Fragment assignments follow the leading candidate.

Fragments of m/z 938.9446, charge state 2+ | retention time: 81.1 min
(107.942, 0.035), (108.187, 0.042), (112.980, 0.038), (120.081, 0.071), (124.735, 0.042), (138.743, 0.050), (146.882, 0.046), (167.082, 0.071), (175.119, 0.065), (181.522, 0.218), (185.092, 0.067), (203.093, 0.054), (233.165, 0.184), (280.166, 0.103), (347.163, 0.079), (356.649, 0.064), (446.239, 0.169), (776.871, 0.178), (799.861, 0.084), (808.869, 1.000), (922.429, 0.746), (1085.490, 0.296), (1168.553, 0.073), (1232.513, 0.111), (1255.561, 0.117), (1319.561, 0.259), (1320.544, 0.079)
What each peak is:
y14++ 808.869
y8 922.429
y9 1085.490
y11 1319.561
a2 233.165
y14-CH4SO++ 776.871
y4 446.239
y11-CH4SO 1255.561
y14-H2O++ 799.861
Imm-F 120.081
internal-PS-H2O 167.082
internal-PS 185.092
y1 175.119
Best candidate: FIPSLSM[+15.9949]YPTYDVGDR (confidence 0.99)
Molecular formula: C85H125N19O27S; Monoisotopic mass: 1875.8713 Da; Bond coverage: 6 of 15; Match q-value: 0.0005; Protein: signal peptidase I (KIW84_070406, A0A9D4ZUE7); Taxon: Pisum sativum; Residues whose order the peaks leave open: F1-I2, P3-L5, S6-M7, P9-D12, V13-D15

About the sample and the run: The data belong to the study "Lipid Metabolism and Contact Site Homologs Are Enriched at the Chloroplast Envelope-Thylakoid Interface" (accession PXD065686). Taxon: Lathyrus oleraceus. Conditions of this sample: material: chloroplast membrane fraction; extract: sucrose gradient membrane fraction, in-gel tryptic digest. Digestion protease: trypsin. Acquired on Orbitrap Eclipse.